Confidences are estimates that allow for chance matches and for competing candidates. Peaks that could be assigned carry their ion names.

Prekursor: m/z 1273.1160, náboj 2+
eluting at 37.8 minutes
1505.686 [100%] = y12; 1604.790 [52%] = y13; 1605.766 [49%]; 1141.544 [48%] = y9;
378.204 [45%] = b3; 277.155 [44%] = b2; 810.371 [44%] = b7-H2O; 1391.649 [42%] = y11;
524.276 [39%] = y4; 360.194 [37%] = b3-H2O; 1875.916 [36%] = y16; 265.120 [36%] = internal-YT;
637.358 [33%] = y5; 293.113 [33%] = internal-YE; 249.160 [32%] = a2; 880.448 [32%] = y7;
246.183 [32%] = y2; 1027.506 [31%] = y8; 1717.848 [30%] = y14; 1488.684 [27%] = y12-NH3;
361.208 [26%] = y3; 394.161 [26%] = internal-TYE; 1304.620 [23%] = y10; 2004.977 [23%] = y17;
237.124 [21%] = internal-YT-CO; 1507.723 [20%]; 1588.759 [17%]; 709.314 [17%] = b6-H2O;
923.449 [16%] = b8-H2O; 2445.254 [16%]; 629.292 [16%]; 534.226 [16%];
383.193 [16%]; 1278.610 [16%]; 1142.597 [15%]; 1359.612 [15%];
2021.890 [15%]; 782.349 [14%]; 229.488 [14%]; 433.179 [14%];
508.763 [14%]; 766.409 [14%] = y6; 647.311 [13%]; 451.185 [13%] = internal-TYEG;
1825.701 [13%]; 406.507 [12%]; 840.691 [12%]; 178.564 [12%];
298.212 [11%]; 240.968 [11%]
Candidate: IYTYEGTLVNSYNFNELYDVK
Probability: 0.99
Not ruled out: none close
Theoretical neutral mass: 2544.2060 Da; Precursor error: +4.5 ppm; Explained intensity: 73%; Observed mass: 2544.217 Da

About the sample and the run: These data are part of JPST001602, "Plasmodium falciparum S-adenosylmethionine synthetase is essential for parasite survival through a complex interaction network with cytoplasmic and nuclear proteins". The digest was prepared with trypsin. Ions fragmented via HCD.